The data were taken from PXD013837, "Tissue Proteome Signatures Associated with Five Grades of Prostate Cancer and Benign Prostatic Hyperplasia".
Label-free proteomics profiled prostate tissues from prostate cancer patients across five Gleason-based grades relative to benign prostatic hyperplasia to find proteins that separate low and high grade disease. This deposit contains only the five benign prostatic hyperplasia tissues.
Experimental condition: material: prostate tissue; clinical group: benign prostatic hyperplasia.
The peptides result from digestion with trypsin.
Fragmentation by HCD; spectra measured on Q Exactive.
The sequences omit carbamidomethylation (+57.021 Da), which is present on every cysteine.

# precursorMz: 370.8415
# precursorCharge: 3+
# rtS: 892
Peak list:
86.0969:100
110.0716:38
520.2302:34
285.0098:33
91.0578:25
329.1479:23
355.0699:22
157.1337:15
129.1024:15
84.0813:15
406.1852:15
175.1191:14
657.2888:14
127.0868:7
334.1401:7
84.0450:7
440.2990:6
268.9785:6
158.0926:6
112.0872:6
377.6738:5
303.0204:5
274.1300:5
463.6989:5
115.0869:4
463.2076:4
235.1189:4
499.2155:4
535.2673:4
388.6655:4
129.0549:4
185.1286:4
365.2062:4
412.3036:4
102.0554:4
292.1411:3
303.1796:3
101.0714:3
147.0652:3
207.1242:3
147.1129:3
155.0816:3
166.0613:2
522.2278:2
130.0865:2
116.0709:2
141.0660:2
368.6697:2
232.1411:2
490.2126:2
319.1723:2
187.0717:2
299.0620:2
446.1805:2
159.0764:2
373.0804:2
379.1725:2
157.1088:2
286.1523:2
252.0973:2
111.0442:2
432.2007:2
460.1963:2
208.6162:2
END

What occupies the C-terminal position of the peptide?
Arginine, written R.

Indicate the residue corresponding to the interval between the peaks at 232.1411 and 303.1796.
gap=71.0385; residue=alanine (A); residue mass=71.0371

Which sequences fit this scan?
LADGPHGCAGR
Match probability: 0.99
Not ruled out: none

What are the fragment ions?
86.0969 is imm L/I, 110.0716 is imm H, 112.0872 is imm R-NH3, 127.0868 is int. GP-CO, 155.0816 is int. GP, 157.1088 is y1-H2O, 157.1337 is a2, 158.0926 is y1-NH3, 159.0764 is int. AD-CO, 175.1191 is y1, 185.1286 is b2, 187.0717 is int. AD, 207.1242 is int. PH-CO, 232.1411 is y2, 235.1189 is int. PH, 286.1523 is y3-NH3, 292.1411 is int. GPH, 303.1796 is y3, 329.1479 is y6²⁺, 377.6738 is y7²⁺, 406.1852 is y8²⁺, 446.1805 is y4-NH3, 463.2076 is y4, 463.6989 is y9²⁺, 490.2126 is y10-H2O²⁺, 499.2155 is y10²⁺, 520.2302 is y5, 657.2888 is y6